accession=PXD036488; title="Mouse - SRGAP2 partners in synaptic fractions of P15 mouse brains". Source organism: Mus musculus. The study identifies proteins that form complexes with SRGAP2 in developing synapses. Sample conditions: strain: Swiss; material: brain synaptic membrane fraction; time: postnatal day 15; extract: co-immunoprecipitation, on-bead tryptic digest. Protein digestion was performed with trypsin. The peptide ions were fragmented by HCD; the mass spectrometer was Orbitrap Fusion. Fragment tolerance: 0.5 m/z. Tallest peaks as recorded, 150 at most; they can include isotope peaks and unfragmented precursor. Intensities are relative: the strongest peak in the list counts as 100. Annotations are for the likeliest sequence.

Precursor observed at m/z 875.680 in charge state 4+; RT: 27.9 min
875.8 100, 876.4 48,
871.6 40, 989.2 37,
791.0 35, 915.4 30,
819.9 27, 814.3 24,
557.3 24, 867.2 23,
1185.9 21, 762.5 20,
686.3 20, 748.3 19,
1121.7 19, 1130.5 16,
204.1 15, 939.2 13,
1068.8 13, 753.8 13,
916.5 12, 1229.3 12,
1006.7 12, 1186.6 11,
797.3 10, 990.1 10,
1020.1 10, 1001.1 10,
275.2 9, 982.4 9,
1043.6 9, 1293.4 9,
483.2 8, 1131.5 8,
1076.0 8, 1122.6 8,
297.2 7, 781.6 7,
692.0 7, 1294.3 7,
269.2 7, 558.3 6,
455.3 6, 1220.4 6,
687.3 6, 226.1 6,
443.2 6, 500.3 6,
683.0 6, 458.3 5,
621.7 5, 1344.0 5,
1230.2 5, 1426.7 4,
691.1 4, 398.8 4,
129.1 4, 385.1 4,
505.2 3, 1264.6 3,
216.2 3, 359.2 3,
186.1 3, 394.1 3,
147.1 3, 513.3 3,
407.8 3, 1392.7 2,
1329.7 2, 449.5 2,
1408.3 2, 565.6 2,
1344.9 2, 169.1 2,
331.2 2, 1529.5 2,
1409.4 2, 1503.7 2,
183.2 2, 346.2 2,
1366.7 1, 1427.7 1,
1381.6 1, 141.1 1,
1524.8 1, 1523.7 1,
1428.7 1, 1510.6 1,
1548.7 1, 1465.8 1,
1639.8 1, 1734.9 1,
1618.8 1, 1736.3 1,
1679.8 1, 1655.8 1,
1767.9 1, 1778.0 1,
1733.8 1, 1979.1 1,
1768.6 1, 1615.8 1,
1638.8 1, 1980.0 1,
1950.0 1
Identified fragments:
989.2,b18++
791.0,b22+++
915.4,y10
819.9,b15++ or b23+++
814.3,y9 or b8
557.3,y7
867.2,y18++
1185.9,b22++
762.5,y16++
686.3,y8
748.3,b21+++
1121.7,b21++
1130.5,y12
204.1,y2
939.2,b26+++
1068.8,y30+++
916.5,y10 isotope
1229.3,b23++
1006.7,y29+++
797.3,y9-NH3
1020.1,b29+++
275.2,y3
1043.6,y11
1293.4,b24++
483.2,b5
1131.5,y12 isotope
1076.0,b31+++
297.2,b4
692.0,b19+++
269.2,a4
558.3,y7 isotope
455.3,a5
687.3,y8 isotope
226.1,b3
443.2,y5
500.3,y6
458.3,y10++
1426.7,y15
691.1,b13++
129.1,b2
186.1,y2-H2O
147.1,y1
1329.7,y14
565.6,y12++
1529.5,b29++
346.2,y4
1427.7,y15 isotope
1524.8,y16 isotope
1523.7,y16
1733.8,y18
1638.8,b15
Possible peptides:
1) AGPAWMVTRSEGHEEKPLPPAQSQTQEGGPAAGK, 0.99
Monoisotopic mass: 3498.6950 Da
Intensity explained: 61%
Bond coverage: 22 of 33
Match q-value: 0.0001
Organism: Mus musculus
Precursor neutral mass: 3498.691 Da